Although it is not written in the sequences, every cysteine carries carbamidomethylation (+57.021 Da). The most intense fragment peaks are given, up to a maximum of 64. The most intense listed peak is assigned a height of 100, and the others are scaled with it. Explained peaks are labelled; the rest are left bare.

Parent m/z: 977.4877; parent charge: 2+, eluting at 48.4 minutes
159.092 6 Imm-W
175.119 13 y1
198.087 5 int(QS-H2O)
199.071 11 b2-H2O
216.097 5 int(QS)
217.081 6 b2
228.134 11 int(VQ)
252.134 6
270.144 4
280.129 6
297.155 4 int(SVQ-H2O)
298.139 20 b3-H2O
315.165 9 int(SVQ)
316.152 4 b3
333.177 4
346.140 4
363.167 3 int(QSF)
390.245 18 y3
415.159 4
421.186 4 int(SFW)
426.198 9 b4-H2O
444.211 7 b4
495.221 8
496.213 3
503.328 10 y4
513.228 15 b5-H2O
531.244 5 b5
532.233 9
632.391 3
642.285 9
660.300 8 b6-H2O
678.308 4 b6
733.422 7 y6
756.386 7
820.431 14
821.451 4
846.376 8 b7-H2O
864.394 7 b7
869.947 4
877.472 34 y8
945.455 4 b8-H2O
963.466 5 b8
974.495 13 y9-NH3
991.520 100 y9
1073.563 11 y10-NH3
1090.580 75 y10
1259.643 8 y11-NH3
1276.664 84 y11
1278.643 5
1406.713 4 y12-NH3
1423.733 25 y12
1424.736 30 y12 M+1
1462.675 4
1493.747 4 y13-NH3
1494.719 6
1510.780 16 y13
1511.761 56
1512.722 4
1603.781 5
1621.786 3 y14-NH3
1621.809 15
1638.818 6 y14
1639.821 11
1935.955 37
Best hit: ESVQSFWVNGSTEISKR
Confidence: high, 99%
Calculated mass: 1952.9592 Da
Mass error: +0.8 ppm
Explained intensity: 73%
Cleavages seen: 12 of 16
Protein match: Uncharacterized protein (SMACR_05066, A0A8S8ZZA4)
Organism: Sordaria macrospora

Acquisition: The specimen is from Sordaria macrospora. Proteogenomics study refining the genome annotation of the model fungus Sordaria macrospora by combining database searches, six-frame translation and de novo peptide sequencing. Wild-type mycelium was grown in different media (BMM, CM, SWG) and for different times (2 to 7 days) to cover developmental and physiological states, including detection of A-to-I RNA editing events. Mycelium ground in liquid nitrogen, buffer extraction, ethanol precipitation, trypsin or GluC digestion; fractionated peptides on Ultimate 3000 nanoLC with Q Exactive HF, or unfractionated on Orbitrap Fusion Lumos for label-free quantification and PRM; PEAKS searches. The sample: strain: R19027 (wild type); genotype: wild type; genome: PRJNA391581; material: mycelium; time: 7 days; medium: BMM liquid medium; method: trypsin digestion, pH 8. Enzyme: trypsin.